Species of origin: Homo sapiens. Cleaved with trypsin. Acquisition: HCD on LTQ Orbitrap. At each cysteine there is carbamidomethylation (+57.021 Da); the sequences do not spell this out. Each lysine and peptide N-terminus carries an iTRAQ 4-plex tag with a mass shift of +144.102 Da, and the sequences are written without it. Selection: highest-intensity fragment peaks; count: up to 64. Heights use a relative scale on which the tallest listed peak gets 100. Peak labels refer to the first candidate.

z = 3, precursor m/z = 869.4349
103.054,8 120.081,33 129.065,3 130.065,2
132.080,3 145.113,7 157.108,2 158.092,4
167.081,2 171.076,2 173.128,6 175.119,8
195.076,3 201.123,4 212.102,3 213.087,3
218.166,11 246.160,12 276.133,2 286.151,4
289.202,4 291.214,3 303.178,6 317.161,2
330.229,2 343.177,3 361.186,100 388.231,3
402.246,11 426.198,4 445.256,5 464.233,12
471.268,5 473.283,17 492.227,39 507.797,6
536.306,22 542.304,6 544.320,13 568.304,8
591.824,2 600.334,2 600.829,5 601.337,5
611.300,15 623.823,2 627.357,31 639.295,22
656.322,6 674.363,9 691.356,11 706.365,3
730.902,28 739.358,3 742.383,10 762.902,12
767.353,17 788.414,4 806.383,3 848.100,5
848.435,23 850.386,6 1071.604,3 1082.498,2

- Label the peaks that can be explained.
  120.081: immonium F | 157.108: y1-H2O | 158.092: y1-NH3 | 173.128: internal-TV-CO | 175.119: y1 | 201.123: internal-TV | 218.166: a1 | 246.160: b1 | 276.133: internal-FQ | 286.151: y2-NH3 | 303.178: y2 | 330.229: internal-GK | 343.177: b2-H2O | 361.186: b2 | 388.231: internal-KD | 402.246: y3 | 445.256: internal-GKD | 464.233: a3 | 473.283: y4 | 492.227: b3 | 536.306: y9-CH4SO 2+ | 544.320: y5 | 568.304: y9 2+ | 611.300: a4 | 623.823: y10-H2O 2+ | 627.357: y6-CH4SO | 639.295: b4 | 674.363: y11-CH4SO 2+ | 691.356: y6 | 706.365: y11 2+ | 730.902: y12-CH4SO 2+ | 739.358: a5 | 742.383: y7-CH4SO | 762.902: y12 2+ | 767.353: b5 | 806.383: y7 | 848.100: p-CH4SO 3+ | 850.386: b6-H2O | 1071.604: y9-CH4SO | 1082.498: b8

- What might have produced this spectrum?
  TDMFQTVDLFEGKDM[Oxidation]AAVQR
P(correct): 0.99

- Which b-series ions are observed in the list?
  b1, b2, b3, b4, b5 and b8.

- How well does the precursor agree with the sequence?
  With a calculated m/z of 869.4326, the error comes to +2.6 ppm.